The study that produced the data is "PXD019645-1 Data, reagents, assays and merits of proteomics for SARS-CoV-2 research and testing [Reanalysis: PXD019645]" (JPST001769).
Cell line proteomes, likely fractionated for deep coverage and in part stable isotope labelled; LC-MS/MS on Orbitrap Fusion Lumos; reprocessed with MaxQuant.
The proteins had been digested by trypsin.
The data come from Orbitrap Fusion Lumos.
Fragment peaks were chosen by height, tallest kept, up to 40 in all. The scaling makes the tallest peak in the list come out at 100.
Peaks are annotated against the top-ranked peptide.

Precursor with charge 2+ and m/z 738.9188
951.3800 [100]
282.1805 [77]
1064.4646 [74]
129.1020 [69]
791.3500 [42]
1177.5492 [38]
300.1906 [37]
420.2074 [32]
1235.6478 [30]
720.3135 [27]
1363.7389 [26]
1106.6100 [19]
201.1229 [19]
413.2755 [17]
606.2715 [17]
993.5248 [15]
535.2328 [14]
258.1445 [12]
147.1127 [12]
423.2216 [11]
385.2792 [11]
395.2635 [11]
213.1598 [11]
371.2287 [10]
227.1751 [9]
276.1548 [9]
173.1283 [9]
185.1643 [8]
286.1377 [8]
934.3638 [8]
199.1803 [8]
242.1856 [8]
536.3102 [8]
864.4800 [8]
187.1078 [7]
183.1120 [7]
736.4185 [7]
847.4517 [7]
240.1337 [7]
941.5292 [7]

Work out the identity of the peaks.
129.1020 (y1-H2O), 1235.6478 (y10), 1363.7389 (y11), 1106.6100 (y9), 993.5248 (y8), 258.1445 (y2-H2O), 147.1127 (y1), 423.2216 (y3), 371.2287 (b3), 276.1548 (y2), 242.1856 (b2), 536.3102 (y4), 864.4800 (y7), 736.4185 (y6), 847.4517 (y7-NH3), 941.5292 (b8)

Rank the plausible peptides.
IKELEQSLLFEK
Certainty: firm
Could also be: none